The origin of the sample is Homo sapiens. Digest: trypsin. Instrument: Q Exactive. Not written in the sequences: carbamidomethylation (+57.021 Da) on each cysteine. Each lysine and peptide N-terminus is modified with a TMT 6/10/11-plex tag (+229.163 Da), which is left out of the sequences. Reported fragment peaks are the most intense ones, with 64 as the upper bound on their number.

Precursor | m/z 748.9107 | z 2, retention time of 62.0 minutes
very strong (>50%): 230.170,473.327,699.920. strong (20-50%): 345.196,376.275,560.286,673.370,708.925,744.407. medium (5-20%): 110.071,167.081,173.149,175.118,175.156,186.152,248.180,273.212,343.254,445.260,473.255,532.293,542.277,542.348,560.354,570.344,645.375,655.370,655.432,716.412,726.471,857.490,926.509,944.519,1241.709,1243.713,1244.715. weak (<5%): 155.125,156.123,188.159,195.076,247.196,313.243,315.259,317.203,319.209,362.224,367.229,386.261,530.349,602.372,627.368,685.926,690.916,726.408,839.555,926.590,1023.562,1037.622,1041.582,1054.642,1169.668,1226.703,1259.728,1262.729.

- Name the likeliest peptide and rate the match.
  DQSLALS(+79.97)PK
Probability: 99%

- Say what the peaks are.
  * 230.170 = whole tag
* 317.203 = a1+
* 345.196 = b1+
* 376.275 = y1+
* 445.260 = a2+
* 473.255 = b2+
* 473.327 = y2+
* 532.293 = a3+
* 542.277 = b3-H2O+
* 542.348 = y3-H3PO4+
* 560.286 = b3+
* 645.375 = a4+
* 655.432 = y4-H3PO4+
* 673.370 = b4+
* 699.920 = p-H3PO4++
* 716.412 = a5+
* 726.471 = y5-H3PO4+
* 744.407 = b5+
* 839.555 = y6-H3PO4+
* 857.490 = b6+
* 926.509 = b7-H3PO4+
* 926.590 = y7-H3PO4+
* 1023.562 = b8-H3PO4+
* 1054.642 = y8-H3PO4+